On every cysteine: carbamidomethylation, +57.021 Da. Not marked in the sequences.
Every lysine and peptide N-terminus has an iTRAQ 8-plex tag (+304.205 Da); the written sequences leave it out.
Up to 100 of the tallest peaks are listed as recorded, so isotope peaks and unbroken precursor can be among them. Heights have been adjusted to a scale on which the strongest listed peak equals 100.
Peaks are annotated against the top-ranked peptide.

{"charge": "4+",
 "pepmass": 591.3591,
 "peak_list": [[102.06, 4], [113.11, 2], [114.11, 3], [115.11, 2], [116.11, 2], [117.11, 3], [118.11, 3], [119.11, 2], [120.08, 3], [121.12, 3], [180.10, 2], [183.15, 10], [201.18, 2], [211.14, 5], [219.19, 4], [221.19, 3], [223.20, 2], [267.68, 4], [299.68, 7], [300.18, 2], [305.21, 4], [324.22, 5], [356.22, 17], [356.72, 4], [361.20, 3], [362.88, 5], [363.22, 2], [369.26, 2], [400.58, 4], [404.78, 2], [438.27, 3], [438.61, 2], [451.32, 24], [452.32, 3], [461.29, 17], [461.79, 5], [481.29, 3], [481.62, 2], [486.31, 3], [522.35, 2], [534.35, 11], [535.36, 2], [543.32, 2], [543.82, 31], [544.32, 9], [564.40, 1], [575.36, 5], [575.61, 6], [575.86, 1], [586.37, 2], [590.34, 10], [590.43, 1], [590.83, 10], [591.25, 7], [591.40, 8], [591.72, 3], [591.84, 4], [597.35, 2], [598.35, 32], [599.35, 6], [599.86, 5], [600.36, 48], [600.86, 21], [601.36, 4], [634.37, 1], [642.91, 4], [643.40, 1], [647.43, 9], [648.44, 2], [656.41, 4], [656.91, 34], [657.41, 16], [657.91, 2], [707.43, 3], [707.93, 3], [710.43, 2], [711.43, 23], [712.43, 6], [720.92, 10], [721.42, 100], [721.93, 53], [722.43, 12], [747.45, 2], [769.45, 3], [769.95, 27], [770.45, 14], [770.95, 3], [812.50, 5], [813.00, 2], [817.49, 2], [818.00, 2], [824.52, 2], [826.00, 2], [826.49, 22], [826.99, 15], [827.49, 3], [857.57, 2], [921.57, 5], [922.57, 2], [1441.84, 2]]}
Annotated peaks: 102.06 -> imm E; 113.11 -> tag reporter; 114.11 -> tag reporter; 115.11 -> tag reporter; 116.11 -> tag reporter; 117.11 -> tag reporter; 118.11 -> tag reporter; 119.11 -> tag reporter; 121.12 -> tag reporter; 183.15 -> internal PI-CO; 211.14 -> internal PI; 267.68 -> y(2)-CH4SO++; 299.68 -> y(2)++; 300.18 -> y(2)++ iso1; 305.21 -> tag ion; 324.22 -> y(3)-CH4SO++; 356.22 -> y(3)++; 356.72 -> y(3)++ iso1; 369.26 -> b(1)++; 404.78 -> b(2)++; 451.32 -> y(1); 452.32 -> y(1) iso1; 461.29 -> y(5)++; 461.79 -> y(5)++ iso1; 486.31 -> b(3)++; 534.35 -> y(2)-CH4SO; 535.36 -> y(2)-CH4SO iso1; 543.82 -> b(4)++; 544.32 -> b(4)++ iso1; 575.36 -> parent-CH4SO++++; 575.61 -> parent-CH4SO++++ iso1; 575.86 -> parent-CH4SO++++ iso2; 598.35 -> y(2); 599.35 -> y(2) iso1; 600.36 -> b(5)++; 600.86 -> b(5)++ iso1; 601.36 -> b(5)++ iso2; 647.43 -> y(3)-CH4SO; 648.44 -> y(3)-CH4SO iso1; 656.91 -> b(6)++; 657.41 -> b(6)++ iso1; 657.91 -> b(6)++ iso2; 711.43 -> y(3); 712.43 -> y(3) iso1; 721.42 -> b(7)++; 721.93 -> b(7)++ iso1; 722.43 -> b(7)++ iso2; 769.95 -> b(8)++; 770.45 -> b(8)++ iso1; 770.95 -> b(8)++ iso2; 817.49 -> b(9)-H2O++; 818.00 -> b(9)-H2O++ iso1; 824.52 -> y(4); 826.49 -> b(9)++; 826.99 -> b(9)++ iso1; 827.49 -> b(9)++ iso2; 857.57 -> y(5)-CH4SO; 921.57 -> y(5); 922.57 -> y(5) iso1; 1441.84 -> b(7)
Best candidate: KAYDLIEPIIM(ox)K
Confidence: confident, 99%
Modifications: oxidation on M11
Chemical formula: C88[13C]21H184N23[15N]3O28S
Mass error: -1.6 ppm
Matched intensity: 83%
Bonds covered: 11 of 11
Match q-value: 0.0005
Protein match: phosphogluconate dehydrogenase (NADP(+)-dependent, decarboxylating) (PTTT1_LOCUS53780, A0A8J9T7Q1)
Residues: 128-139
Protein's organism: Phaeodactylum tricornutum
Order not shown by the fragments: none

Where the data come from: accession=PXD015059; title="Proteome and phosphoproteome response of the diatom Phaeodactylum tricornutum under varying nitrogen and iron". Material from Phaeodactylum tricornutum was analysed. Conditions of this sample: material: cells. The digestion used trypsin. Instrument = LTQ Orbitrap Velos.